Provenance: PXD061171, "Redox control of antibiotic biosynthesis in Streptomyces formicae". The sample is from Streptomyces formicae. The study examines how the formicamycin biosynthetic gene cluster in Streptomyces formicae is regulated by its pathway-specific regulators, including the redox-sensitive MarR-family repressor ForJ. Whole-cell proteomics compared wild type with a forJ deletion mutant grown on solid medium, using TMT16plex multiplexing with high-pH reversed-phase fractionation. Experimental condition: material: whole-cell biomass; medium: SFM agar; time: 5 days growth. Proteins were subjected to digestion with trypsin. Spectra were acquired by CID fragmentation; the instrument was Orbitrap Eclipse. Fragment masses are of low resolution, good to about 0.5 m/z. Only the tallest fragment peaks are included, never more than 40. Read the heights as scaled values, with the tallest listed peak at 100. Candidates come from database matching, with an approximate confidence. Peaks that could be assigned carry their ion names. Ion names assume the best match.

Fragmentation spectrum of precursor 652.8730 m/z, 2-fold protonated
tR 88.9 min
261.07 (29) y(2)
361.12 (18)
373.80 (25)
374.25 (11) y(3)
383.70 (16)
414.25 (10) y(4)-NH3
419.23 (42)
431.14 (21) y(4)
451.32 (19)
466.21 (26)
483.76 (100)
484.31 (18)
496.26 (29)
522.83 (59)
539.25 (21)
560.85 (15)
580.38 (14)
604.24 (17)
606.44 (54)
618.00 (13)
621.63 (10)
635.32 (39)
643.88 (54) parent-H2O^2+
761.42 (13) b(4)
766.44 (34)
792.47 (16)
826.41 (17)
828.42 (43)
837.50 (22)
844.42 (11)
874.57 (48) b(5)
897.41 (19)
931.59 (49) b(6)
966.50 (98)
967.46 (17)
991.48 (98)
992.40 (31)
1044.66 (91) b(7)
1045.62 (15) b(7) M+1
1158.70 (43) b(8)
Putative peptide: [TMTpro]-LIDDLGLNQ
Confidence: 0.99
Modified residues: a TMTpro tag on the N-terminus; Calculated monoisotopic mass: 1303.7308 Da; Precursor error: +0.5 ppm; Measured neutral mass: 1303.731 Da; Specificity: one end was not made by the enzyme